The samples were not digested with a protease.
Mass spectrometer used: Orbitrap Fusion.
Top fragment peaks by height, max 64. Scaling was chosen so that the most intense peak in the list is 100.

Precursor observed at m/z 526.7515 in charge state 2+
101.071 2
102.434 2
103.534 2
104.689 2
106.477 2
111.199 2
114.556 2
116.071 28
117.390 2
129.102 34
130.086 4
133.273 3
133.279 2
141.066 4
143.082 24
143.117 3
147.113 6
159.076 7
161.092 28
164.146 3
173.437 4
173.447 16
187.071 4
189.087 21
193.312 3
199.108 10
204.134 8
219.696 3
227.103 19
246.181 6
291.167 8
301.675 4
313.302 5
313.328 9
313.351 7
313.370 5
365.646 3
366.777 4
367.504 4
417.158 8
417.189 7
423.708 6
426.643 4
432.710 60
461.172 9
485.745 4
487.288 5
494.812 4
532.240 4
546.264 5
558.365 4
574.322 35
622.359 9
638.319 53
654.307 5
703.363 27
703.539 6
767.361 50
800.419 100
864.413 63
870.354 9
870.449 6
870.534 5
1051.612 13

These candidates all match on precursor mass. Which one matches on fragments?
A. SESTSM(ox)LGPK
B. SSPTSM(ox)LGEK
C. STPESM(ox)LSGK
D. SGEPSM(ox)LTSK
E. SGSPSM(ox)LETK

(C)
b and y ions matched: 1 for A, 1 for B, 8 for C, 1 for D and 1 for E.

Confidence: very strong, 99%
Ions assigned: y1-H2O+ (129.102) | y1-NH3+ (130.086) | y1+ (147.113) | a2+ (161.092) | b2+ (189.087) | y2+ (204.134) | y3+ (291.167) | y8-H2O++ (423.708) | y8++ (432.710) | int(PESM(ox)) (461.172) | y5-CH4SO+ (487.288) | y6-CH4SO+ (574.322) | y6+ (638.319) | y7-CH4SO+ (703.363) | y7+ (767.361) | y8-CH4SO+ (800.419) | y8+ (864.413)